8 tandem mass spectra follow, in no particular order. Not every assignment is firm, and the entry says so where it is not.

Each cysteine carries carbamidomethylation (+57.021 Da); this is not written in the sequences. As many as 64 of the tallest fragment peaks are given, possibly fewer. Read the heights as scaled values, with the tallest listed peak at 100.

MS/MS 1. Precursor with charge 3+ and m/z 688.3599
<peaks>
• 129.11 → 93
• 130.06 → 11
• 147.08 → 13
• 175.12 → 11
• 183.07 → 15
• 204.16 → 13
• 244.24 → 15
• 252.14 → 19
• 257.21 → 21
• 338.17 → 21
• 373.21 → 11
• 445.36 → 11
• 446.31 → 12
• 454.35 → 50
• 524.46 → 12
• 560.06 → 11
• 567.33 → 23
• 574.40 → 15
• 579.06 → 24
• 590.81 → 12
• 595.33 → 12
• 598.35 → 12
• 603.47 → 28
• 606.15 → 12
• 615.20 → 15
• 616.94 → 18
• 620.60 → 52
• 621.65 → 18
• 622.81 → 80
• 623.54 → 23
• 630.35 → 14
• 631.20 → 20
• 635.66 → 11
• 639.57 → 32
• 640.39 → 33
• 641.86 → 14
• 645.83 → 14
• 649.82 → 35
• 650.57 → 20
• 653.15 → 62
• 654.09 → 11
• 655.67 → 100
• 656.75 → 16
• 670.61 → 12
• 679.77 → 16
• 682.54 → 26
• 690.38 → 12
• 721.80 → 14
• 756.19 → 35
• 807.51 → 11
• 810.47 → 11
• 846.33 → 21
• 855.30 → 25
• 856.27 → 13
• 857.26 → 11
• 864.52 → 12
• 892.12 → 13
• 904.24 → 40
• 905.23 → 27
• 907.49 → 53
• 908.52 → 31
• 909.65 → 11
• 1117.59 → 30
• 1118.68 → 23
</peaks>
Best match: KKPTS[+79.9663]PVKPIPQNTEYR, probable, 90%; else KKPT[+79.9663]SPVKPIPQNTEYR, outside chance, 5%
The doubt is over which residue is modified.
Peak labels for the leading candidate:
<peaks>
• 129.11 → 93 = b2++
• 130.06 → 11 = ?
• 147.08 → 13 = ?
• 175.12 → 11 = y1
• 183.07 → 15 = ?
• 204.16 → 13 = ?
• 244.24 → 15 = ?
• 252.14 → 19 = ?
• 257.21 → 21 = b2
• 338.17 → 21 = y2
• 373.21 → 11 = ?
• 445.36 → 11 = ?
• 446.31 → 12 = ?
• 454.35 → 50 = y7++
• 524.46 → 12 = ?
• 560.06 → 11 = ?
• 567.33 → 23 = ?
• 574.40 → 15 = ?
• 579.06 → 24 = b10++
• 590.81 → 12 = ?
• 595.33 → 12 = ?
• 598.35 → 12 = ?
• 603.47 → 28 = ?
• 606.15 → 12 = ?
• 615.20 → 15 = ?
• 616.94 → 18 = ?
• 620.60 → 52 = ?
• 621.65 → 18 = ?
• 622.81 → 80 = ?
• 623.54 → 23 = y10++
• 630.35 → 14 = ?
• 631.20 → 20 = ?
• 635.66 → 11 = ?
• 639.57 → 32 = ?
• 640.39 → 33 = ?
• 641.86 → 14 = ?
• 645.83 → 14 = ?
• 649.82 → 35 = ?
• 650.57 → 20 = ?
• 653.15 → 62 = ?
• 654.09 → 11 = ?
• 655.67 → 100 = parent-H3PO4+++
• 656.75 → 16 = ?
• 670.61 → 12 = ?
• 679.77 → 16 = ?
• 682.54 → 26 = ?
• 690.38 → 12 = ?
• 721.80 → 14 = ?
• 756.19 → 35 = y13-H3PO4++
• 807.51 → 11 = ?
• 810.47 → 11 = y6
• 846.33 → 21 = ?
• 855.30 → 25 = ?
• 856.27 → 13 = ?
• 857.26 → 11 = ?
• 864.52 → 12 = ?
• 892.12 → 13 = ?
• 904.24 → 40 = y15++
• 905.23 → 27 = ?
• 907.49 → 53 = y7
• 908.52 → 31 = y7 13C
• 909.65 → 11 = ?
• 1117.59 → 30 = y9
• 1118.68 → 23 = y9 13C
</peaks>

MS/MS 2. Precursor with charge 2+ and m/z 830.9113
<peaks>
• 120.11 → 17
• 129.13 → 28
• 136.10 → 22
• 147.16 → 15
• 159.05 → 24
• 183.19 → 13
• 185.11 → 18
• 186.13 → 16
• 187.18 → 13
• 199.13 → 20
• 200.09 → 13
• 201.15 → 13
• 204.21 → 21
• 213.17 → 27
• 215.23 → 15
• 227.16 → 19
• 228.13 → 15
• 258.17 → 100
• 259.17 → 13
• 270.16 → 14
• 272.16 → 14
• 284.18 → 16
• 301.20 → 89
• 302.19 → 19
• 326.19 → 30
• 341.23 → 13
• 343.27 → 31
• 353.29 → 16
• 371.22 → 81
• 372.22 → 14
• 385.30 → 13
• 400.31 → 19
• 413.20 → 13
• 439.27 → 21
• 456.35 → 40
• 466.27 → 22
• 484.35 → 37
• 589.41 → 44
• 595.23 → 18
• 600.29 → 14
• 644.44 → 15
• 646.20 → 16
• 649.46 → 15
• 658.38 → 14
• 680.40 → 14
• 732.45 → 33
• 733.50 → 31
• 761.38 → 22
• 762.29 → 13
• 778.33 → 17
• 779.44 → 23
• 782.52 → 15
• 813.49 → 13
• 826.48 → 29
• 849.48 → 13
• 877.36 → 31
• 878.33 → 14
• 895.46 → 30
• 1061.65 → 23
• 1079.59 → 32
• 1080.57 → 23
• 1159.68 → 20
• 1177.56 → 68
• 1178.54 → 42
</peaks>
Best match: TGVLLPSS[+79.9663]PEAEVPGK, probable, 90%; else TGVLLPS[+79.9663]SPEAEVPGK, outside chance, 5%
The doubt is over which residue is modified.
Peak labels for the leading candidate:
<peaks>
• 120.11 → 17 = ?
• 129.13 → 28 = y1-H2O
• 136.10 → 22 = ?
• 147.16 → 15 = y1
• 159.05 → 24 = b2
• 183.19 → 13 = ?
• 185.11 → 18 = ?
• 186.13 → 16 = ?
• 187.18 → 13 = ?
• 199.13 → 20 = ?
• 200.09 → 13 = ?
• 201.15 → 13 = ?
• 204.21 → 21 = y2
• 213.17 → 27 = ?
• 215.23 → 15 = ?
• 227.16 → 19 = ?
• 228.13 → 15 = ?
• 258.17 → 100 = b3
• 259.17 → 13 = ?
• 270.16 → 14 = ?
• 272.16 → 14 = ?
• 284.18 → 16 = y3-NH3
• 301.20 → 89 = y3
• 302.19 → 19 = ?
• 326.19 → 30 = ?
• 341.23 → 13 = ?
• 343.27 → 31 = a4
• 353.29 → 16 = b4-H2O
• 371.22 → 81 = b4
• 372.22 → 14 = b4 13C
• 385.30 → 13 = ?
• 400.31 → 19 = y4
• 413.20 → 13 = ?
• 439.27 → 21 = ?
• 456.35 → 40 = a5
• 466.27 → 22 = b5-H2O
• 484.35 → 37 = b5
• 589.41 → 44 = y11++
• 595.23 → 18 = ?
• 600.29 → 14 = y6
• 644.44 → 15 = ?
• 646.20 → 16 = ?
• 649.46 → 15 = ?
• 658.38 → 14 = ?
• 680.40 → 14 = ?
• 732.45 → 33 = ?
• 733.50 → 31 = ?
• 761.38 → 22 = ?
• 762.29 → 13 = ?
• 778.33 → 17 = ?
• 779.44 → 23 = ?
• 782.52 → 15 = ?
• 813.49 → 13 = ?
• 826.48 → 29 = y8
• 849.48 → 13 = ?
• 877.36 → 31 = ?
• 878.33 → 14 = ?
• 895.46 → 30 = y9-H3PO4
• 1061.65 → 23 = b10
• 1079.59 → 32 = y11-H3PO4
• 1080.57 → 23 = ?
• 1159.68 → 20 = ?
• 1177.56 → 68 = y11
• 1178.54 → 42 = y11 13C
</peaks>

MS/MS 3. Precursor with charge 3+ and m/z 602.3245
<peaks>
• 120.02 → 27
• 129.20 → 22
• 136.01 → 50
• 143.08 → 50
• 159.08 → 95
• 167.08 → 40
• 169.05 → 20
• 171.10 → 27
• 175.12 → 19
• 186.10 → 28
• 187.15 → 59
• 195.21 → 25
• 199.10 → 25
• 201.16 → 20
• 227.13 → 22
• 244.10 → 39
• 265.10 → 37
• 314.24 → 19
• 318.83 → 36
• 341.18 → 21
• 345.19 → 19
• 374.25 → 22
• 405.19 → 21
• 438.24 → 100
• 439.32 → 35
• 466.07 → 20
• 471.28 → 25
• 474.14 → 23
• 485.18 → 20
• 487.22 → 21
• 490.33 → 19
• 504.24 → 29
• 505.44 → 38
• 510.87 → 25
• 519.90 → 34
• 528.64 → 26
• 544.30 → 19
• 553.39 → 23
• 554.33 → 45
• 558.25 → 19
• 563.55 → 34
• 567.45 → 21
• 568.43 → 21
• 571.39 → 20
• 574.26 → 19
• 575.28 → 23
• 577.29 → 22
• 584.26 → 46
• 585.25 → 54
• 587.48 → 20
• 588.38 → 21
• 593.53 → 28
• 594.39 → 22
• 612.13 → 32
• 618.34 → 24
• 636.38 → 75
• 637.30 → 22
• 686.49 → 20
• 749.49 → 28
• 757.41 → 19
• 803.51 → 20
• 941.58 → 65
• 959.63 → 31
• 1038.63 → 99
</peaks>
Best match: SVGQLPS[+79.9663]PPLLPTPPPK, secure, 99%
Peak labels:
<peaks>
• 120.02 → 27 = ?
• 129.20 → 22 = ?
• 136.01 → 50 = ?
• 143.08 → 50 = ?
• 159.08 → 95 = a2
• 167.08 → 40 = ?
• 169.05 → 20 = b2-H2O
• 171.10 → 27 = y3++
• 175.12 → 19 = ?
• 186.10 → 28 = ?
• 187.15 → 59 = b2
• 195.21 → 25 = ?
• 199.10 → 25 = ?
• 201.16 → 20 = ?
• 227.13 → 22 = y2-NH3 or b3-NH3
• 244.10 → 39 = b3 or y2
• 265.10 → 37 = ?
• 314.24 → 19 = ?
• 318.83 → 36 = y6++
• 341.18 → 21 = y3
• 345.19 → 19 = ?
• 374.25 → 22 = ?
• 405.19 → 21 = ?
• 438.24 → 100 = y4
• 439.32 → 35 = y4 13C
• 466.07 → 20 = ?
• 471.28 → 25 = ?
• 474.14 → 23 = ?
• 485.18 → 20 = b5
• 487.22 → 21 = ?
• 490.33 → 19 = ?
• 504.24 → 29 = ?
• 505.44 → 38 = ?
• 510.87 → 25 = ?
• 519.90 → 34 = b10-H2O++ or y10-H2O++
• 528.64 → 26 = b10++ or y10++
• 544.30 → 19 = ?
• 553.39 → 23 = ?
• 554.33 → 45 = ?
• 558.25 → 19 = ?
• 563.55 → 34 = y11-H3PO4++
• 567.45 → 21 = ?
• 568.43 → 21 = ?
• 571.39 → 20 = ?
• 574.26 → 19 = ?
• 575.28 → 23 = ?
• 577.29 → 22 = ?
• 584.26 → 46 = ?
• 585.25 → 54 = b11++
• 587.48 → 20 = ?
• 588.38 → 21 = ?
• 593.53 → 28 = ?
• 594.39 → 22 = ?
• 612.13 → 32 = y11++ or y12-H3PO4++
• 618.34 → 24 = y6-H2O
• 636.38 → 75 = y6
• 637.30 → 22 = y6 13C
• 686.49 → 20 = ?
• 749.49 → 28 = y7
• 757.41 → 19 = ?
• 803.51 → 20 = ?
• 941.58 → 65 = ?
• 959.63 → 31 = y9
• 1038.63 → 99 = ?
</peaks>

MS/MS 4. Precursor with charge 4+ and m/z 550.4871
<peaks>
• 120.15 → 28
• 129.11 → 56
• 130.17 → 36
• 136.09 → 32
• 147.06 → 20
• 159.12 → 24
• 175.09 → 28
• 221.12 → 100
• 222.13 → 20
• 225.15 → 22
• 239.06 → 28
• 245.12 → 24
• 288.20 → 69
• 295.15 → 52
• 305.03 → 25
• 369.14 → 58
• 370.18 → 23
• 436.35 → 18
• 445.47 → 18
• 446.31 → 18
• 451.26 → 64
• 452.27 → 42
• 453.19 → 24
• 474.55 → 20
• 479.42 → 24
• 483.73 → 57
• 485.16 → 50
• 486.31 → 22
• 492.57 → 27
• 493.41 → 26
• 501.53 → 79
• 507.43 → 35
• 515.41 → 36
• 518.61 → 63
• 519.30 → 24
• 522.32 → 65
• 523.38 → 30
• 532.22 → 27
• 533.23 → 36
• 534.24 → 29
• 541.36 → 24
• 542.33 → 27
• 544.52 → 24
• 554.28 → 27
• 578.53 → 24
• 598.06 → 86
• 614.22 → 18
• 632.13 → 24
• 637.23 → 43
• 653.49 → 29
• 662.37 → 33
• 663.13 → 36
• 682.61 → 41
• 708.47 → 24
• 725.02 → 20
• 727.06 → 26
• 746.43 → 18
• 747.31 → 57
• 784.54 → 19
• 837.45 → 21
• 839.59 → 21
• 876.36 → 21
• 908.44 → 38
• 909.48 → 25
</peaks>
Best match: HS[+79.9663]PTEDEESAKAEADAYIR, probable, 95%; else HSPT[+79.9663]EDEESAKAEADAYIR, outside chance, 5%
The doubt is over which residue is modified.
Peak labels for the leading candidate:
<peaks>
• 120.15 → 28 = ?
• 129.11 → 56 = ?
• 130.17 → 36 = ?
• 136.09 → 32 = imm(Y)
• 147.06 → 20 = ?
• 159.12 → 24 = ?
• 175.09 → 28 = y1
• 221.12 → 100 = ?
• 222.13 → 20 = ?
• 225.15 → 22 = ?
• 239.06 → 28 = ?
• 245.12 → 24 = ?
• 288.20 → 69 = y2
• 295.15 → 52 = ?
• 305.03 → 25 = b2
• 369.14 → 58 = ?
• 370.18 → 23 = ?
• 436.35 → 18 = ?
• 445.47 → 18 = ?
• 446.31 → 18 = ?
• 451.26 → 64 = y3
• 452.27 → 42 = ?
• 453.19 → 24 = ?
• 474.55 → 20 = ?
• 479.42 → 24 = ?
• 483.73 → 57 = ?
• 485.16 → 50 = b4-H2O or y13+++
• 486.31 → 22 = ?
• 492.57 → 27 = ?
• 493.41 → 26 = ?
• 501.53 → 79 = ?
• 507.43 → 35 = ?
• 515.41 → 36 = ?
• 518.61 → 63 = y9++
• 519.30 → 24 = ?
• 522.32 → 65 = y4
• 523.38 → 30 = y4 13C
• 532.22 → 27 = ?
• 533.23 → 36 = b10-H3PO4++
• 534.24 → 29 = ?
• 541.36 → 24 = ?
• 542.33 → 27 = ?
• 544.52 → 24 = ?
• 554.28 → 27 = y10++
• 578.53 → 24 = ?
• 598.06 → 86 = y11++
• 614.22 → 18 = b5-H2O
• 632.13 → 24 = b5
• 637.23 → 43 = y5
• 653.49 → 29 = y12-H2O++
• 662.37 → 33 = y12++
• 663.13 → 36 = ?
• 682.61 → 41 = ?
• 708.47 → 24 = y6
• 725.02 → 20 = ?
• 727.06 → 26 = y13++
• 746.43 → 18 = b13++
• 747.31 → 57 = b6
• 784.54 → 19 = y14++
• 837.45 → 21 = y7
• 839.59 → 21 = b15++
• 876.36 → 21 = b7
• 908.44 → 38 = y8
• 909.48 → 25 = y8 13C
</peaks>

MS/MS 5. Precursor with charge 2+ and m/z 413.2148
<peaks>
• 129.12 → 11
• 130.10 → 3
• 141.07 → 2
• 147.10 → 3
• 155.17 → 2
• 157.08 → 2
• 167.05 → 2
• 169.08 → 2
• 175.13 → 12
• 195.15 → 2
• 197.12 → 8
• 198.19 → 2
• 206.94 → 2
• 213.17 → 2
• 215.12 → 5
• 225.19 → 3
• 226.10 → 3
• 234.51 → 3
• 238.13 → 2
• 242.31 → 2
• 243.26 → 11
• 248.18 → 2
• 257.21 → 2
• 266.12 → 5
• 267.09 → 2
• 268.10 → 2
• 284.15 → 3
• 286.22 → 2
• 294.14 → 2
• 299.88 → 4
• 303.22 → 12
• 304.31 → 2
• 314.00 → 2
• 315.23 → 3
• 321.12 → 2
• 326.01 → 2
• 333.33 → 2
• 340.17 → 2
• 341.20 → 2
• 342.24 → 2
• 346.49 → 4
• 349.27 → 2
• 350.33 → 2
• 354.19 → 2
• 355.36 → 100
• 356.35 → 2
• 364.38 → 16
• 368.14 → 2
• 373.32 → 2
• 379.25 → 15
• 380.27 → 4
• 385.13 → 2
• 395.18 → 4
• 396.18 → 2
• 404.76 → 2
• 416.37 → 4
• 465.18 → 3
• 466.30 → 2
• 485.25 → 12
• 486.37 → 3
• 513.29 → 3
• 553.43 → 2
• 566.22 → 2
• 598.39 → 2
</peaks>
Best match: not identified

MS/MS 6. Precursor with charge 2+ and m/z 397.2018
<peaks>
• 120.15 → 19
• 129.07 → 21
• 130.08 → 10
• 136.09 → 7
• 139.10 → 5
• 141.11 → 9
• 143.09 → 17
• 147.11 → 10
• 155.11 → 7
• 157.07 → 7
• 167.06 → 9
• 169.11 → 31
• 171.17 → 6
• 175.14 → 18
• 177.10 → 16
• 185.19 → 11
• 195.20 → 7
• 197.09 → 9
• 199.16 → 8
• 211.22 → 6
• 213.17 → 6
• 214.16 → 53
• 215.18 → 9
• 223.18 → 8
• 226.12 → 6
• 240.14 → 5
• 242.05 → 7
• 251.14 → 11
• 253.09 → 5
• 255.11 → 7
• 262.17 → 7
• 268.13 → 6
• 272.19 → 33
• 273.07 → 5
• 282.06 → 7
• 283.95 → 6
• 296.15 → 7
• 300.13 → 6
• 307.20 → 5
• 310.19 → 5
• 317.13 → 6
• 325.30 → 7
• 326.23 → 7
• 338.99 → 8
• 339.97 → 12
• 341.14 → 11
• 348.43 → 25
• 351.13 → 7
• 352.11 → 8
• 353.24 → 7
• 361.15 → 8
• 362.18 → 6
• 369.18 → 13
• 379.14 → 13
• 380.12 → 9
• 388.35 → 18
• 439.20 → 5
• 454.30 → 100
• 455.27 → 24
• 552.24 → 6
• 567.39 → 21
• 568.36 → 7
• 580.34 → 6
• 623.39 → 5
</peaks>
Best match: IGAIS[+79.9663]PR, secure, 99%
Peak labels:
<peaks>
• 120.15 → 19 = ?
• 129.07 → 21 = ?
• 130.08 → 10 = ?
• 136.09 → 7 = ?
• 139.10 → 5 = ?
• 141.11 → 9 = ?
• 143.09 → 17 = a2
• 147.11 → 10 = ?
• 155.11 → 7 = ?
• 157.07 → 7 = y1-H2O
• 167.06 → 9 = ?
• 169.11 → 31 = ?
• 171.17 → 6 = b2
• 175.14 → 18 = y1
• 177.10 → 16 = ?
• 185.19 → 11 = ?
• 195.20 → 7 = ?
• 197.09 → 9 = ?
• 199.16 → 8 = ?
• 211.22 → 6 = ?
• 213.17 → 6 = ?
• 214.16 → 53 = a3
• 215.18 → 9 = ?
• 223.18 → 8 = ?
• 226.12 → 6 = ?
• 240.14 → 5 = ?
• 242.05 → 7 = b3
• 251.14 → 11 = ?
• 253.09 → 5 = ?
• 255.11 → 7 = y2-NH3
• 262.17 → 7 = ?
• 268.13 → 6 = ?
• 272.19 → 33 = y2
• 273.07 → 5 = ?
• 282.06 → 7 = ?
• 283.95 → 6 = ?
• 296.15 → 7 = ?
• 300.13 → 6 = ?
• 307.20 → 5 = ?
• 310.19 → 5 = ?
• 317.13 → 6 = ?
• 325.30 → 7 = ?
• 326.23 → 7 = ?
• 338.99 → 8 = ?
• 339.97 → 12 = ?
• 341.14 → 11 = ?
• 348.43 → 25 = parent-H3PO4++
• 351.13 → 7 = ?
• 352.11 → 8 = ?
• 353.24 → 7 = ?
• 361.15 → 8 = ?
• 362.18 → 6 = ?
• 369.18 → 13 = ?
• 379.14 → 13 = ?
• 380.12 → 9 = ?
• 388.35 → 18 = parent-H2O++
• 439.20 → 5 = y3
• 454.30 → 100 = y4-H3PO4
• 455.27 → 24 = y4-H3PO4 13C
• 552.24 → 6 = y4
• 567.39 → 21 = ?
• 568.36 → 7 = ?
• 580.34 → 6 = ?
• 623.39 → 5 = y5
</peaks>

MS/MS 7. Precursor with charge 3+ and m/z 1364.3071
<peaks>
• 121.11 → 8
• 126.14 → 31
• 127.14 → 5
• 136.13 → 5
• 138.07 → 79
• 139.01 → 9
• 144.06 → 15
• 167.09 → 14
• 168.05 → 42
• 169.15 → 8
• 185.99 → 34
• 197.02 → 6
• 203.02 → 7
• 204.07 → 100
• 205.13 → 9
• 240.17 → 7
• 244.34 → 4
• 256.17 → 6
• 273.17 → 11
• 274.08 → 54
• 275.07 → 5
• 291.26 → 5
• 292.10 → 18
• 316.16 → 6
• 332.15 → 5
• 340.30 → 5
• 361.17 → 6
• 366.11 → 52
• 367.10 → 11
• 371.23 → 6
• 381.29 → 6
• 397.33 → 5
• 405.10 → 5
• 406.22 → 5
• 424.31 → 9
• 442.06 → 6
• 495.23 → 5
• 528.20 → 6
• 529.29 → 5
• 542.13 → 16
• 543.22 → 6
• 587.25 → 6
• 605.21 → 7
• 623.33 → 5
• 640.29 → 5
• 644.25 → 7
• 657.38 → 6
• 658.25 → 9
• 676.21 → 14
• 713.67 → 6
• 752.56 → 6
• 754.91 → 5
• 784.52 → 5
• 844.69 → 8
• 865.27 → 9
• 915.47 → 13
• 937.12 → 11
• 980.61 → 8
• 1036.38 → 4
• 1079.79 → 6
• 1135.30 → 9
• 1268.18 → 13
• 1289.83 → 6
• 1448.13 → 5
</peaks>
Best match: no peptide assigned

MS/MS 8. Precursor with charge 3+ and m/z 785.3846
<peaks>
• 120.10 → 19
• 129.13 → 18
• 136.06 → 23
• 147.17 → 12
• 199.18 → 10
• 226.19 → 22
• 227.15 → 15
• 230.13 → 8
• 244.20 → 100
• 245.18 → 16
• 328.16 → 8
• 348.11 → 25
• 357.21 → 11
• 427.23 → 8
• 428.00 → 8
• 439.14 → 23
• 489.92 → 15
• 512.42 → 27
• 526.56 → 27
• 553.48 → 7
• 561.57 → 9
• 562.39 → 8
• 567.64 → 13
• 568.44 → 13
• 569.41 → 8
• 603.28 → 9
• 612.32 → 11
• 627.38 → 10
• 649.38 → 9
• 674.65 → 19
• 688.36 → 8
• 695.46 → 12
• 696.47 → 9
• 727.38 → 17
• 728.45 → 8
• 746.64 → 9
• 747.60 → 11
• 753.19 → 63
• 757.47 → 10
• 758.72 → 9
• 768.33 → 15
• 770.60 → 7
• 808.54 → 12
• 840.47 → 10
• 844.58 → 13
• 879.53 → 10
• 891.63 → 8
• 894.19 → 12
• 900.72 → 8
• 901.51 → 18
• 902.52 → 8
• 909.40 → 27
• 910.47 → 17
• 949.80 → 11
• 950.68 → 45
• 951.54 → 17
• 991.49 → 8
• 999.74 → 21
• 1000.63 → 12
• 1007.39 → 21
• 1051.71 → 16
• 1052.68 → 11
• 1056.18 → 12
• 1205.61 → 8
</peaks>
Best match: QTRPERSLAT[+79.9663]GQPATS[+79.9663]RLPK, outside chance, 25%; else QTRPERSLAT[+79.9663]GQPAT[+79.9663]SRLPK, outside chance, 20%; else QTRPERS[+79.9663]LATGQPATS[+79.9663]RLPK, outside chance, 20%; else QTRPERS[+79.9663]LATGQPAT[+79.9663]SRLPK, outside chance, 15%
The doubt is over which residue is modified.
Peak labels for the leading candidate:
<peaks>
• 120.10 → 19 = ?
• 129.13 → 18 = y1-H2O
• 136.06 → 23 = ?
• 147.17 → 12 = y1
• 199.18 → 10 = ?
• 226.19 → 22 = y2-H2O
• 227.15 → 15 = ?
• 230.13 → 8 = b2
• 244.20 → 100 = y2
• 245.18 → 16 = ?
• 328.16 → 8 = ?
• 348.11 → 25 = ?
• 357.21 → 11 = y3
• 427.23 → 8 = ?
• 428.00 → 8 = ?
• 439.14 → 23 = ?
• 489.92 → 15 = ?
• 512.42 → 27 = ?
• 526.56 → 27 = ?
• 553.48 → 7 = ?
• 561.57 → 9 = ?
• 562.39 → 8 = ?
• 567.64 → 13 = y10++
• 568.44 → 13 = ?
• 569.41 → 8 = ?
• 603.28 → 9 = ?
• 612.32 → 11 = b5
• 627.38 → 10 = ?
• 649.38 → 9 = ?
• 674.65 → 19 = ?
• 688.36 → 8 = ?
• 695.46 → 12 = ?
• 696.47 → 9 = ?
• 727.38 → 17 = ?
• 728.45 → 8 = ?
• 746.64 → 9 = ?
• 747.60 → 11 = ?
• 753.19 → 63 = parent-H3PO4+++
• 757.47 → 10 = ?
• 758.72 → 9 = ?
• 768.33 → 15 = b6
• 770.60 → 7 = ?
• 808.54 → 12 = ?
• 840.47 → 10 = ?
• 844.58 → 13 = ?
• 879.53 → 10 = ?
• 891.63 → 8 = ?
• 894.19 → 12 = ?
• 900.72 → 8 = ?
• 901.51 → 18 = ?
• 902.52 → 8 = ?
• 909.40 → 27 = ?
• 910.47 → 17 = ?
• 949.80 → 11 = ?
• 950.68 → 45 = b17-H3PO4++
• 951.54 → 17 = ?
• 991.49 → 8 = ?
• 999.74 → 21 = b17++
• 1000.63 → 12 = ?
• 1007.39 → 21 = ?
• 1051.71 → 16 = ?
• 1052.68 → 11 = ?
• 1056.18 → 12 = b18++
• 1205.61 → 8 = ?
</peaks>

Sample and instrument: Species sampled: Homo sapiens. For these measurements the instrument was Orbitrap Fusion Lumos. Fragment tolerance: 0.5 m/z.